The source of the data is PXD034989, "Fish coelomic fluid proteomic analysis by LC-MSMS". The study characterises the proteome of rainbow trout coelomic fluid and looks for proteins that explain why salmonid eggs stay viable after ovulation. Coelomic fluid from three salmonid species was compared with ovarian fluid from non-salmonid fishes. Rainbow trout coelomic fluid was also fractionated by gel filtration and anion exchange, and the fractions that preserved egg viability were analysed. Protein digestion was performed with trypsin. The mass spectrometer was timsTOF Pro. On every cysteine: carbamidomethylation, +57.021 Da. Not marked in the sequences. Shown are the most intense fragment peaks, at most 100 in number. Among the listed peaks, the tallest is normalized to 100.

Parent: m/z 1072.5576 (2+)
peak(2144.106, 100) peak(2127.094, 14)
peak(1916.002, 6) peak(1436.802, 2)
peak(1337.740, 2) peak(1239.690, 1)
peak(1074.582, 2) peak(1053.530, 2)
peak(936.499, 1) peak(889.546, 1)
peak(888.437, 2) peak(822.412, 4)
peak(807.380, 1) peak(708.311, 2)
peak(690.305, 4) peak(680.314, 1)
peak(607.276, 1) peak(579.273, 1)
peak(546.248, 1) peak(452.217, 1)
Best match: EVTGTGYVVFGVITTESEKK
ID confidence: very likely, 90%
Modifications: none
Formula: C96H154N22O33
Precursor mass error: -2.0 ppm
Peak labels: precursor = 2144.106; y18 = 1916.002; b7-H2O = 690.305; y7 = 822.412; b9-H2O = 888.437; y10-NH3 = 1074.582; y13 = 1436.802; y12 = 1337.740; b10 = 1053.530; b7 = 708.311; b8 = 807.380